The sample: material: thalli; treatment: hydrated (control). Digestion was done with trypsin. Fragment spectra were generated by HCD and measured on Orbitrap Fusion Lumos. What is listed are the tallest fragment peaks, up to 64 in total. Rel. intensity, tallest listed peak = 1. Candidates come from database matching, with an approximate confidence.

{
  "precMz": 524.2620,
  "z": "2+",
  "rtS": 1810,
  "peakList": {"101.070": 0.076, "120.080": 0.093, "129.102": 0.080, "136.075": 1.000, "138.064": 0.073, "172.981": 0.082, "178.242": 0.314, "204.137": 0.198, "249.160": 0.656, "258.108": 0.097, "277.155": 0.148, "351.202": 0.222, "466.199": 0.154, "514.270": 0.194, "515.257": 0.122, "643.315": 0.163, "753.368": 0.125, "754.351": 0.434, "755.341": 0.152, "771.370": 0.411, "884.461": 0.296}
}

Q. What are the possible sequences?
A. {"YLQEYFGK": "very strong, 99%"}

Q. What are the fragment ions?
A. 204.14 is y2, 351.20 is y3, 514.27 is y4, 643.32 is y5, 771.37 is y6, 884.46 is y7, 277.16 is b2, 129.10 is y1-H2O, 753.37 is y6-H2O, 754.35 is y6-NH3, 249.16 is a2, 515.26 is parent-H2O^2, 258.11 is int(QE), 120.08 is immonium F, 136.08 is immonium Y